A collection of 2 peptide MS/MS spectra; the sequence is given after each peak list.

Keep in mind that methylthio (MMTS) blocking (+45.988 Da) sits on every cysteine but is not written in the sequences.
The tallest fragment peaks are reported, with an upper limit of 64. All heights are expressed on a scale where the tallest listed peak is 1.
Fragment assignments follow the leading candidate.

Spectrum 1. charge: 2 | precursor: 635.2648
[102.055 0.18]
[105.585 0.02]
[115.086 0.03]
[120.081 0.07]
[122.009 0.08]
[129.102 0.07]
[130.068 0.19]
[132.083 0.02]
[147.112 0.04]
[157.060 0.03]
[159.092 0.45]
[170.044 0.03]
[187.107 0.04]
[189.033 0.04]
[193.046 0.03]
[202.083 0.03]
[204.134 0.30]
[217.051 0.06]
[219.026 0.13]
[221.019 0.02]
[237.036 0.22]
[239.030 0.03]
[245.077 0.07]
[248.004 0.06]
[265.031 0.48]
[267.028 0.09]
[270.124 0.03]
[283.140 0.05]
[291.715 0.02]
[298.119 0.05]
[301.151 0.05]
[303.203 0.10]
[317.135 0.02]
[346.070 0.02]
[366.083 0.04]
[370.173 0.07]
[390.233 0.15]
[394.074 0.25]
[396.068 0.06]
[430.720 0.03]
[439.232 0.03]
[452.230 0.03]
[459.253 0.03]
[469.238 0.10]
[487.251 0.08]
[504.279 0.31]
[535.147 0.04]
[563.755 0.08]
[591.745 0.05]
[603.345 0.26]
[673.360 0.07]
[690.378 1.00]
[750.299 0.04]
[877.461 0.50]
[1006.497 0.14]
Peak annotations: y1+ +K 147.112; y2+ +G 204.134; y3+ +V 303.203; y4+ +S 390.233; y5+ +N 504.279; y6+ +V 603.345; y7+ +S 690.378; b2+ +CD 265.031; b3+ +E 394.074; y1-H2O+ 129.102; y2-NH3+ 187.107; y5-NH3+ 487.251; a1+ 122.009; a2+ 237.036; a3+ 366.083; int. NS 202.083; int. DE 245.077; int. SVN-H2O 283.140; int. SVN 301.151; immonium E 102.055; immonium W 159.092
Possible identities:
1) CDEWSVNSVGK [99%]
Molecular formula: C52H80N14O19S2
Monoisotopic mass: 1268.5166 Da
Observed mass: 1268.515 Da
Order taken from the database: C1-D2

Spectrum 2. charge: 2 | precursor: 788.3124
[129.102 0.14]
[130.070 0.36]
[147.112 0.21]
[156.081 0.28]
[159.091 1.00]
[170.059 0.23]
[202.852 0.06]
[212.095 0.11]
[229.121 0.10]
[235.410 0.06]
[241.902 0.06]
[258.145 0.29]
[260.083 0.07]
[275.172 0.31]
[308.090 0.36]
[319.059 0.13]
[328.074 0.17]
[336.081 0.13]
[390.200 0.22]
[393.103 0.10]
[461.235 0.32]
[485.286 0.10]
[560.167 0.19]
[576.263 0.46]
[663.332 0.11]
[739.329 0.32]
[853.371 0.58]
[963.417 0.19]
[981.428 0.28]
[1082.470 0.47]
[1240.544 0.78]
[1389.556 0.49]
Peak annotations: y1+ +K 147.112; y2+ +Q 275.172; y3+ +D 390.200; y4+ +A 461.235; y5+ +D 576.263; y6+ +Y 739.329; y7+ +N 853.371; y8+ +Q 981.428; y9+ +T 1082.470; y11+ +GT 1240.544; y12+ +C 1389.556; b2+ +WC 336.081; b3+ +G 393.103; y1-H2O+ 129.102; y2-NH3+ 258.145; y8-H2O+ 963.417; a2+ 308.090; immonium W 159.091
Possible identities:
1) WCGTTQNYDADQK [99%]
Molecular formula: C65H94N18O24S2
Monoisotopic mass: 1574.6130 Da
Observed mass: 1574.610 Da
Order taken from the database: none

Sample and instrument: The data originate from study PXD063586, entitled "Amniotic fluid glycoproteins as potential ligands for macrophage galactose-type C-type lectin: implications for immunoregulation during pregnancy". In terms of species, the sample is from Homo sapiens. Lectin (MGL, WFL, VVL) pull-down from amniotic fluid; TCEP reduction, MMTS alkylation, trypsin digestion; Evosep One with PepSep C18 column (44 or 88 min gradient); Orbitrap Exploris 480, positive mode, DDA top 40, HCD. Sample conditions: material: amniotic fluid. Digestion enzyme: trypsin. Tandem mass spectra were obtained on Orbitrap Exploris 480.